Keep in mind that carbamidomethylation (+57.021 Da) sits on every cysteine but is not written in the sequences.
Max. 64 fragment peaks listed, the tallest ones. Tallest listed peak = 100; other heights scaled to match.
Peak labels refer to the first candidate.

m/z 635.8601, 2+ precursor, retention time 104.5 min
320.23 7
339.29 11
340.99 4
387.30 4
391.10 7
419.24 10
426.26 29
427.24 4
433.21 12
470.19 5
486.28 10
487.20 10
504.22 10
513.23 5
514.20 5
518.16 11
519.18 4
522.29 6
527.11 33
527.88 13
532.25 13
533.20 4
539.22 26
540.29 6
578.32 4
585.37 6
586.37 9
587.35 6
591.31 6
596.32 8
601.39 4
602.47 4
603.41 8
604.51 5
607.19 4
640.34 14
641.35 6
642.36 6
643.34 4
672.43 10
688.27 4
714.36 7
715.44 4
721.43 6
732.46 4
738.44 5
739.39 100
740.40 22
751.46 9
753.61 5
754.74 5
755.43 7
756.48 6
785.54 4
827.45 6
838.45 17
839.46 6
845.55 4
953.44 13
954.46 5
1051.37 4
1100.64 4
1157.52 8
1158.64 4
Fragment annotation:
  339.29 y3
  426.26 y4
  539.22 y5
  640.34 y6
  739.39 y7
  838.45 y8
  953.44 y9
  1100.64 y10
  1157.52 y11
  433.21 b4
  532.25 b5
  732.46 b7
  845.55 b8
  522.29 y5-NH3
  721.43 y7-H2O
  514.20 b5-H2O
  714.36 b7-H2O
  827.45 b8-H2O
  504.22 a5
  427.24 y4 isotope
  533.20 b5 isotope
  540.29 y5 isotope
  641.35 y6 isotope
  715.44 b7-H2O isotope
  740.40 y7 isotope
  839.46 y8 isotope
  954.46 y9 isotope
  1158.64 y11 isotope
Sequences that fit:
  IGFDVVTLSGTR[Label:13C(6)] - very strong, 99%
Mods: a heavy SILAC label on R12
Share of listed intensity explained: 59%
Cleavages seen: 9 of 11
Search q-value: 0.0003
Organism: Homo sapiens

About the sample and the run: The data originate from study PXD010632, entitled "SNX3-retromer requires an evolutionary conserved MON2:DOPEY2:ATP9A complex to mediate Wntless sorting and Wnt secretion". Source organism: Homo sapiens. Conditions of this sample: strain: RPE-1; material: cell lysate; extract: GFP nanotrap immunoprecipitation; silac channels: GFP (light), GFP-SNX3 (medium), GFP-SNX12 (heavy). Digest: trypsin. Measured on LTQ Orbitrap Velos (CID). Fragment m/z values are accurate only to about 0.5.